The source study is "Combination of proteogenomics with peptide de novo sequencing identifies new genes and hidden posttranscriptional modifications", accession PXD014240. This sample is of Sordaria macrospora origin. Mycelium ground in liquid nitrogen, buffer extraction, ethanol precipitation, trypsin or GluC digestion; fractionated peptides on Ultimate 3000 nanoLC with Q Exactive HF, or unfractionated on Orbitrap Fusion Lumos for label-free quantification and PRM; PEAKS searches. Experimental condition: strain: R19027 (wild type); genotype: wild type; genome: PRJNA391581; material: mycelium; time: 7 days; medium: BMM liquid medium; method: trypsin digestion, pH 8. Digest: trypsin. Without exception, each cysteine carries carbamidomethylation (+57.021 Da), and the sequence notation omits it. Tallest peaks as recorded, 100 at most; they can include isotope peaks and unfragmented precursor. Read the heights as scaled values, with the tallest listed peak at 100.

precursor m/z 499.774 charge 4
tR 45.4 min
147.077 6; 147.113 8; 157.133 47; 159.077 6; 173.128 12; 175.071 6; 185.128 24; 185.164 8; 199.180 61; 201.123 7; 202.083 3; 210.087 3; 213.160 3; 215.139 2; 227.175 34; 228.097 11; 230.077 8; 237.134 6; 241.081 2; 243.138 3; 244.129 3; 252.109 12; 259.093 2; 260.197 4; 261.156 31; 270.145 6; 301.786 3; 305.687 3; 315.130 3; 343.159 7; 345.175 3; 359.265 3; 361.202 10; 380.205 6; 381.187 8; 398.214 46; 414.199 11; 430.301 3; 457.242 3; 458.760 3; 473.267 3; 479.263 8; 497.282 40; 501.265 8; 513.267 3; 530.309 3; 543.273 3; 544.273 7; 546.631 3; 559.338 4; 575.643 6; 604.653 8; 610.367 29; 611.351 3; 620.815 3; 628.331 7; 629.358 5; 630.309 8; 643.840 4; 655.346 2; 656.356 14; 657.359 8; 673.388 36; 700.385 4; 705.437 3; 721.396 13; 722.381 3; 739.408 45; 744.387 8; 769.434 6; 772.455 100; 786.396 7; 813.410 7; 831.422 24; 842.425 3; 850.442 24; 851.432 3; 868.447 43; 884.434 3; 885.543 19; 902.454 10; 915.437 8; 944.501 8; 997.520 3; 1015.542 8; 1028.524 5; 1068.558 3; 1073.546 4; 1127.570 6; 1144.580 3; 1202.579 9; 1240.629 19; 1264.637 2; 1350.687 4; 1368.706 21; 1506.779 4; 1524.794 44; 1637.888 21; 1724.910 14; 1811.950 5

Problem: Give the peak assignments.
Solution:
* 147.113 = y1
* 261.156 = y2
* 398.214 = y3
* 497.282 = y4
* 610.367 = y5
* 305.687 = y5²⁺
* 739.408 = y6
* 868.447 = y7
* 1068.558 = y9
* 1240.629 = y11
* 620.815 = y11²⁺
* 1368.706 = y12
* 1524.794 = y14
* 1637.888 = y15
* 546.631 = y15³⁺
* 1724.910 = y16
* 575.643 = y16³⁺
* 1811.950 = y17
* 604.653 = y17³⁺
* 628.331 = y18³⁺
* 185.128 = b2
* 1015.542 = b11
* 244.129 = y2-NH3
* 380.205 = y3-H2O
* 381.187 = y3-NH3
* 721.396 = y6-H2O
* 722.381 = y6-NH3
* 361.202 = y6-H2O²⁺
* 850.442 = y7-H2O
* 851.432 = y7-NH3
* 1350.687 = y12-H2O
* 1506.779 = y14-H2O
* 997.520 = b11-H2O
* 157.133 = a2
* 147.077 = int(SS-CO)
* 159.077 = int(AS)
* 173.128 = int(SI-CO)
* 175.071 = int(SS)
* 185.164 = int(LV-CO)
* 201.123 = int(SI)
* 213.160 = int(LV)
* 237.134 = int(VH)
* 241.081 = int(EE-H2O)
* 252.109 = int(HN)
* 259.093 = int(EE)
* 345.175 = int(SSIG)
* 479.263 = int(ELVH)

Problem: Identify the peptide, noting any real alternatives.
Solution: LASSIGVKGDSLEELVHNK (confident, 99%)
Looks chimeric with: LLVNEAVLK, 2+, precursor 499.82. Ions: b2 227.175, y2 260.197, y3 359.265, y4 430.301, y6 673.388, y7 772.455, y8 885.543